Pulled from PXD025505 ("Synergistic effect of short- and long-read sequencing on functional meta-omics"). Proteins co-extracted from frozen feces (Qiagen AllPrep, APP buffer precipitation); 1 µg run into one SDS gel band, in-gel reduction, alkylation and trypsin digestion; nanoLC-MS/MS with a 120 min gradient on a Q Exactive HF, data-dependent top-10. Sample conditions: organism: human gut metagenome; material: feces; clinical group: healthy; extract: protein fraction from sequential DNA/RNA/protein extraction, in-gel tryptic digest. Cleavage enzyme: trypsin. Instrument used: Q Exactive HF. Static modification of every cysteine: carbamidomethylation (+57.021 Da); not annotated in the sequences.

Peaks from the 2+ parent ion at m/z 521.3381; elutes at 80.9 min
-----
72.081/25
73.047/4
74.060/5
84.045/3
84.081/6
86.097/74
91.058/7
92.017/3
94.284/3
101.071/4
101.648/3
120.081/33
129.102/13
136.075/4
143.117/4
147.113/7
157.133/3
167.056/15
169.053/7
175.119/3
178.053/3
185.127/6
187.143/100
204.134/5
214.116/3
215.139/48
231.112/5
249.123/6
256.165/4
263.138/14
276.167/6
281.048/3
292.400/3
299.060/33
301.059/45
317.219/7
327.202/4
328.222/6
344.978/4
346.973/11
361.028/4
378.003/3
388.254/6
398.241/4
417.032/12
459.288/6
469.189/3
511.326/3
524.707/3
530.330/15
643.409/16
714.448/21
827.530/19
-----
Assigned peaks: y1 +K (147.113) | y2 +G (204.134) | y3 +L (317.219) | y4 +A (388.254) | y5 +A (459.288) | y6 +A (530.330) | y7 +L (643.409) | y8 +A (714.448) | y9 +L (827.530) | b2 +TL (215.139) | b3 +L (328.222) | y1-H2O (129.102) | a1 (74.060) | a2 (187.143) | internal LA-CO (157.133) | internal LA (185.127) | internal AAA (214.116) | internal ALA (256.165) | internal ALAA (327.202) | imm K-NH3 (84.081) | imm L/I (86.097)
Ranking:
1) TLLALAAALGK, 99%
Formula: C48H88N12O13 | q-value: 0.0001 | Precursor neutral mass: 1040.662 Da